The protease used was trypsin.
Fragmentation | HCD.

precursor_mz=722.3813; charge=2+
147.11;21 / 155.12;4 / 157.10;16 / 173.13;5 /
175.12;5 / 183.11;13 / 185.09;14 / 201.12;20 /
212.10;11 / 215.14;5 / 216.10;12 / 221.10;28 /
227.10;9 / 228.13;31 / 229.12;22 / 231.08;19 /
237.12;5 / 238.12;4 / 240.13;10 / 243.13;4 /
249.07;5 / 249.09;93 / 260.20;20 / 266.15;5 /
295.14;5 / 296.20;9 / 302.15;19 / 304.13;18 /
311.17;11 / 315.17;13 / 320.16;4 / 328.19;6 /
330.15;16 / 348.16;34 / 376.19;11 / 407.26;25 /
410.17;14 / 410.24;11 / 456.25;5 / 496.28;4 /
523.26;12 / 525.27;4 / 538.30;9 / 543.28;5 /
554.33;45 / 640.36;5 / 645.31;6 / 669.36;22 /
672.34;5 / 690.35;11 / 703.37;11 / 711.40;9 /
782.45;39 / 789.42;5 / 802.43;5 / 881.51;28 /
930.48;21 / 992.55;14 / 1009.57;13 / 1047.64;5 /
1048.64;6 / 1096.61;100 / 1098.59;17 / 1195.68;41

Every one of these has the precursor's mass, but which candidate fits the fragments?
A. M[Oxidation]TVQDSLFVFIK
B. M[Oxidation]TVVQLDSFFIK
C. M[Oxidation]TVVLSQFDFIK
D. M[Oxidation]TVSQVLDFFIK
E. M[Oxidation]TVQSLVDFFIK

M[Oxidation]TVSQVLDFFIK, choice D. b and y ions with a match: 7 for A, 8 for B, 8 for C, 12 for D and 10 for E.

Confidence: 99%
Marked peaks: 147.11 = y1; 173.13 = TV-CO internal; 183.11 = TV-H2O internal; 185.09 = b2-CH4SO; 201.12 = TV internal; 216.10 = SQ internal; 221.10 = a2; 228.13 = QV internal; 229.12 = LD internal; 231.08 = b2-H2O; 249.09 = b2; 260.20 = y2; 295.14 = FF internal; 315.17 = VSQ internal; 320.16 = a3; 328.19 = VLD internal; 330.15 = b3-H2O; 348.16 = b3; 376.19 = LDF internal; 407.26 = y3; 410.17 = DFF internal; 456.25 = QVLD internal; 496.28 = y8-H2O(2+); 554.33 = y4; 640.36 = y11-NH3(2+); 669.36 = y5; 711.40 = b7-CH4SO; 782.45 = y6; 881.51 = y7; 992.55 = y8-NH3; 1009.57 = y8; 1096.61 = y9; 1195.68 = y10